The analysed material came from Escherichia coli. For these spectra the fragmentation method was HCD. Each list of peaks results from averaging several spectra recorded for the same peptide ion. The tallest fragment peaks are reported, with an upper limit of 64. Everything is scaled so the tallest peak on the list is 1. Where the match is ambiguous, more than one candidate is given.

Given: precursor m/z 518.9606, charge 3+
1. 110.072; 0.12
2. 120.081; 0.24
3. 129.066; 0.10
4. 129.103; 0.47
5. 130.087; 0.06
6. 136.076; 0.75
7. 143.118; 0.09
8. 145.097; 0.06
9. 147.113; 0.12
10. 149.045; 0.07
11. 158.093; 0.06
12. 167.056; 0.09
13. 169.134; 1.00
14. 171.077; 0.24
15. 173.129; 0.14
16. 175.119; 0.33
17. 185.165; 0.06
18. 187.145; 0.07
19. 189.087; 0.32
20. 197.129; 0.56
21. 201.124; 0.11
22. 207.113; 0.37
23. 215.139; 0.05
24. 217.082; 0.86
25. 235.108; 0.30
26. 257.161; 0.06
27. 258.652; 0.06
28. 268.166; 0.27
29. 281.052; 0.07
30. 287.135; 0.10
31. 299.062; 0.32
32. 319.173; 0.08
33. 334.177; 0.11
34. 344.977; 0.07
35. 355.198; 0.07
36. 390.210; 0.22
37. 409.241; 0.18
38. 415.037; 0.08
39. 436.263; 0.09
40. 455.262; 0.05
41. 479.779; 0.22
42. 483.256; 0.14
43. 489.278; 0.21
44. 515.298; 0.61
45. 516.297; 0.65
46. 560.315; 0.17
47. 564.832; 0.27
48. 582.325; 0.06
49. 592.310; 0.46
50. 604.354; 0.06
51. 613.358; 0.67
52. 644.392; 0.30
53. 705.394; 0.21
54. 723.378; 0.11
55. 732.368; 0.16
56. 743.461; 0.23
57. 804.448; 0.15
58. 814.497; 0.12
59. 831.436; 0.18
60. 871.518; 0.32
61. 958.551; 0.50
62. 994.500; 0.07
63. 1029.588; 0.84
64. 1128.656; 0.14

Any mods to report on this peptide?
No modification to report.

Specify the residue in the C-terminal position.
Arginine, R.

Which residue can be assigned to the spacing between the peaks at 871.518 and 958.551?
The gap amounts to 87.033; the matching residue is serine (S) at residue mass 87.032.

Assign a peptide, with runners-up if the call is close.
TDIPVASGAVKPLMR (confidence 0.99)

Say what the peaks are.
129.066: internal GA, 158.093: y1-NH3+, 169.134: internal PV-CO, 175.119: y1+, 189.087: a2+, 197.129: internal PV, 217.082: b2+, 258.652: y4++, 268.166: internal PVA, 287.135: internal ASGA, 355.198: internal PVAS, 409.241: y12+++, 436.263: y8++, 479.779: y9++, 483.256: internal PVASGA, 515.298: y10++, 516.297: y4+, 564.832: y11++, 604.354: y12-H2O++, 613.358: y12++, 644.392: y5+, 743.461: y6+, 814.497: y7+, 871.518: y8+, 958.551: y9+, 1029.588: y10+, 1128.656: y11+